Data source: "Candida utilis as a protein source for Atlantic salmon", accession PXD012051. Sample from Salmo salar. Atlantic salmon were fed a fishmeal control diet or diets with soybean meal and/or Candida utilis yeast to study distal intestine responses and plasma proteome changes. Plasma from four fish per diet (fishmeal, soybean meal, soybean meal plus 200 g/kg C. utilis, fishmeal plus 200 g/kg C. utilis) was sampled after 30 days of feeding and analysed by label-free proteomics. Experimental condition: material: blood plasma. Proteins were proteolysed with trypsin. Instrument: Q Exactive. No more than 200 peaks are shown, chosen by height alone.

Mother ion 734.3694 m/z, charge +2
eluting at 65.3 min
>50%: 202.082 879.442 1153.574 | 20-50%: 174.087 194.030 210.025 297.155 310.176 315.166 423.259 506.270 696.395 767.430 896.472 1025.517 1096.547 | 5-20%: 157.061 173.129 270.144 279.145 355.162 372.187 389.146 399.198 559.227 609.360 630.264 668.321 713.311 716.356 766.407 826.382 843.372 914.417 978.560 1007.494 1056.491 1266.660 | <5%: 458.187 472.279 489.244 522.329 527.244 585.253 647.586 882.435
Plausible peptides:
* NSLGAEEASSVLYK	confident
Matched intensity: 67%; Protein: LOW QUALITY PROTEIN: complement factor I (cfi, A0ABM3EF61)
Peak labels:
310.176 → y(2)
423.259 → y(3)
522.329 → y(4)
609.360 → y(5)
696.395 → y(6)
767.430 → y(7)
896.472 → y(8)
1025.517 → y(9)
1096.547 → y(10)
1153.574 → y(11)
1266.660 → y(12)
202.082 → b(2)
315.166 → b(3)
372.187 → b(4)
879.442 → y(8)-NH3
297.155 → b(3)-H2O
355.162 → b(4)-NH3
174.087 → a(2)